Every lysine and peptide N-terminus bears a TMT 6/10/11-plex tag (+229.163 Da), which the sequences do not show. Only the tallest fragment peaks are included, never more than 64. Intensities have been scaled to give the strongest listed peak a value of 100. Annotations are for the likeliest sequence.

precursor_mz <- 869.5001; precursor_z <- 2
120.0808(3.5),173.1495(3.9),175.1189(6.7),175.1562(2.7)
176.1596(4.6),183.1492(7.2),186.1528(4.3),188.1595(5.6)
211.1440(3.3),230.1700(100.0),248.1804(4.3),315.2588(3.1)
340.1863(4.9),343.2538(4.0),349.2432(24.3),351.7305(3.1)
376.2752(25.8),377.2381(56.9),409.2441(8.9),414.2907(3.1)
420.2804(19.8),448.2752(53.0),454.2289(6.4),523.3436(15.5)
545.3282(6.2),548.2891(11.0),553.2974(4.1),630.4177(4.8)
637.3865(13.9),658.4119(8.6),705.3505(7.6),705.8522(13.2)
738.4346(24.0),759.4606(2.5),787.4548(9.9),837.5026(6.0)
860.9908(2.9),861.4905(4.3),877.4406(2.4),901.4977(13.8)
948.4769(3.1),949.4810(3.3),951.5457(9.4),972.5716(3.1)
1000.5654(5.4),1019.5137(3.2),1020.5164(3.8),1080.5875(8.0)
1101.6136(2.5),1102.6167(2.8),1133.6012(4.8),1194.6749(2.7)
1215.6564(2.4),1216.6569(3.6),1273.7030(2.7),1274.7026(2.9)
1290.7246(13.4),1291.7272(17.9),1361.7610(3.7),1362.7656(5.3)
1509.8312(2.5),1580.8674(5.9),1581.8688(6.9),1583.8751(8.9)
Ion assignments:
376.2752	y1 +K
523.3436	y2 +F
637.3865	y3 +N
738.4346	y4 +T
837.5026	y5 +V
951.5457	y6 +N
1080.5875	y7 +E
1290.7246	y9 +PI
1361.7610	y10 +A
377.2381	b1 +F
448.2752	b2 +A
545.3282	b3 +P
658.4119	b4 +I
787.4548	b5 +E
901.4977	b6 +N
1000.5654	b7 +V
1101.6136	b8 +T
1215.6564	b9 +N
1273.7030	y9-NH3
349.2432	a1
420.2804	a2
630.4177	a4
759.4606	a5
972.5716	a7
860.9908	prec-NH3++
183.1492	internal PI-CO
211.1440	internal PI
340.1863	internal PIE
454.2289	internal PIEN
553.2974	internal PIENV
120.0808	imm(F)
230.1700	tag ion
861.4905	prec-NH3++ iso1
1102.6167	b8 iso1
1274.7026	y9-NH3 iso1
1291.7272	y9 iso1
1362.7656	y10 iso1
Best candidate: FAPIENVTNFK (confidence 0.99)
Formula: C76[13C]8H130N16[15N]2O21; Calculated monoisotopic mass: 1736.9867 Da; Bond coverage: 10 of 10; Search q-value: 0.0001; Protein: Carboxylic ester hydrolase (alpha-Est10, A0A0B4K6L1)

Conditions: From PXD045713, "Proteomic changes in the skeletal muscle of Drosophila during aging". The origin of the sample is Drosophila melanogaster. Sample conditions: run type: fraction series; strain: w1118; material: thorax (skeletal muscle), male; mixed conditions: age 1 week and 8 weeks; fraction: 6. Peptides were generated by digestion with trypsin. Note that the data were acquired on Orbitrap Fusion with HCD fragmentation.